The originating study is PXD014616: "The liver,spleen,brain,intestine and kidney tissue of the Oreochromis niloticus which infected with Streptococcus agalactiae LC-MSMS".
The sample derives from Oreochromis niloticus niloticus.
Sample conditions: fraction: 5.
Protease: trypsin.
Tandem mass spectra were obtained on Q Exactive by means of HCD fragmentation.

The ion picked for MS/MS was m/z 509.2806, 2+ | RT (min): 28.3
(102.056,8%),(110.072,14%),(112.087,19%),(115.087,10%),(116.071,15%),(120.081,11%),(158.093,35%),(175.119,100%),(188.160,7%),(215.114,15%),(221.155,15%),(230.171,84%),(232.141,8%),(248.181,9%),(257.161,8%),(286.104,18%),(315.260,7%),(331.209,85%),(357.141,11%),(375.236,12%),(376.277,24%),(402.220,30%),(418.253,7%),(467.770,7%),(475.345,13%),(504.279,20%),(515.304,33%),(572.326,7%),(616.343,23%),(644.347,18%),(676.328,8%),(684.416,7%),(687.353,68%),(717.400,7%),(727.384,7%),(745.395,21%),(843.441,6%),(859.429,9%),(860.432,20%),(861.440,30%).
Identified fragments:
| m/z | ion |
|---|---|
| 175.119 | y1+ |
| 331.209 | y3+ |
| 230.171 | cleaved tag |
| 687.353 | b5+ |
| 158.093 | y1-NH3+ |
| 515.304 | b3+ |
| 402.220 | b2+ |
| 616.343 | y6+ |
| 112.087 | imm. R-NH3 |
| 215.114 | y2-NH3+ |
| 232.141 | y2+ |
| 572.326 | b4+ |
| 843.441 | b7+ |
Best match: [TMT6plex]-GDIGDVGR (confidence 0.99)
PTMs: a TMT 6/10/11-plex tag on the N-terminus
Chemical formula: C39[13C]4H73N12[15N]O15
Calculated mass: 1016.5454 Da
Cleavages seen: 6 of 7
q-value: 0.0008
Stretches of unproven order: G1-D2
Probable second peptide in the scan: [TMT6plex]-LGDETVR, 2+, precursor 509.79. Ions: y3+ 375.236, y4+ 504.279, b4+ 644.347, y6+ 676.328, b5+ 745.395